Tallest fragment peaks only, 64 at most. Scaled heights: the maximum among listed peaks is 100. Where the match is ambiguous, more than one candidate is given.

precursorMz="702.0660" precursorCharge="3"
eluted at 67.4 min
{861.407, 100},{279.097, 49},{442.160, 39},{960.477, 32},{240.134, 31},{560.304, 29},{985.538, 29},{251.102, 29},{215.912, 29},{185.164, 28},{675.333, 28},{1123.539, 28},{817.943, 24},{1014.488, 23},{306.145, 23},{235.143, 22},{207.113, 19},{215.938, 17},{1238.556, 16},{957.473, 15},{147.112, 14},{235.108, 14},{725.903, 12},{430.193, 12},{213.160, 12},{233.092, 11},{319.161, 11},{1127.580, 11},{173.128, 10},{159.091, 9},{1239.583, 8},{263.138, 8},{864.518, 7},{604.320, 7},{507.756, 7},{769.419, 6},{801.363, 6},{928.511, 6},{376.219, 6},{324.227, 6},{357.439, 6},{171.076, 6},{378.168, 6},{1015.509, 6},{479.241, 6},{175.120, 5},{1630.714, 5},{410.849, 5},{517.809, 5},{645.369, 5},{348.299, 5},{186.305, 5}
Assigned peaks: 147.112 -> y1 +K; 957.473 -> y8; 479.241 -> y8^2; 1014.488 -> y9 +G; 507.756 -> y9^2; 1127.580 -> y10 +L; 725.903 -> y13^2 +PIL; 769.419 -> y14^2 +S; 817.943 -> y15^2 +P; 213.160 -> b2 +LV; 376.219 -> b7^2; 864.518 -> b8 +I; 185.164 -> a2
Peptide call: LVEKPSPILLGPHDFSNIK, probability 99%
Modified residues: none
Chemical formula: C98H158N24O27
Monoisotopic mass: 2103.1728 Da
Error: +1.6 ppm
Matched intensity: 20%
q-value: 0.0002
Precursor neutral mass: 2103.176 Da

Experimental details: The enzyme used for digestion was trypsin. Setup: Q Exactive HF-X, HCD.